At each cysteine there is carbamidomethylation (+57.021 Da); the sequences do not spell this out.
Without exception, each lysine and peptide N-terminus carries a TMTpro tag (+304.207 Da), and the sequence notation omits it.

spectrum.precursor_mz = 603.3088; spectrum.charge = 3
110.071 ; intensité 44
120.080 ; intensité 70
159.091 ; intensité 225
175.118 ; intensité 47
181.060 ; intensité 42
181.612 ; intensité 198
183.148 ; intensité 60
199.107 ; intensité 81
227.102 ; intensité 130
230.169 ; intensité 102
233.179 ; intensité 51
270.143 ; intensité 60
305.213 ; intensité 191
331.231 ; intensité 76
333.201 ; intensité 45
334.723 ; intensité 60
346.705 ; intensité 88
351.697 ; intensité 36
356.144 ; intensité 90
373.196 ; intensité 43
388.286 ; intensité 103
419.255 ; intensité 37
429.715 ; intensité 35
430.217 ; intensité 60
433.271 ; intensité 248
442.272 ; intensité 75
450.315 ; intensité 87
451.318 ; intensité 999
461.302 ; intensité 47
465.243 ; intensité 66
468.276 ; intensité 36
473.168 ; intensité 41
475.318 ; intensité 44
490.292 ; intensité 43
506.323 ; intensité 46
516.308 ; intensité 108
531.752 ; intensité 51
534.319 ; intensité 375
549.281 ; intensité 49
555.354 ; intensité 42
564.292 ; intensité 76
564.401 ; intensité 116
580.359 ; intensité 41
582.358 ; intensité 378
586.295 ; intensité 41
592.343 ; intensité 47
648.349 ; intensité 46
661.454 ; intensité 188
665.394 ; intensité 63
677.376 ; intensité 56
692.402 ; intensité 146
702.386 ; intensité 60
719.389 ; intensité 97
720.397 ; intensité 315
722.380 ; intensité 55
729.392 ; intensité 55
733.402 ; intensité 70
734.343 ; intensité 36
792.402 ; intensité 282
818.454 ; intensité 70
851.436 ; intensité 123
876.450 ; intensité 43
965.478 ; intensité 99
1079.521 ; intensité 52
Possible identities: {"QTWMNNM[+15.9949]MK": "very high"}
Precursor mass error: -1.7 ppm
Explained intensity: 51%
Backbone bonds with an ion: 8 of 8
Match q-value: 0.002
Observed mass: 1806.905 Da
Residues whose order the peaks leave open: none
Peaks accounted for: 451.318 y1, 582.358 y2, 534.319 b2, 720.397 b3, 433.271 b1, 159.091 W immonium, 305.213 intact tag, 692.402 a3, 851.436 b4, 516.308 b2-H2O, 965.478 b5, 665.394 y3-CH4SO, 702.386 b3-H2O, 729.392 y3, 1079.521 b6, 506.323 a2

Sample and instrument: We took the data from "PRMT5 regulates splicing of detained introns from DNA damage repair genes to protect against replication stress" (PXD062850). organism=Homo sapiens. Conditions of this sample: material: Merkel cell carcinoma cells. For digestion, trypsin was used. The fragmentation method was HCD, and the measurements were made on Orbitrap Eclipse.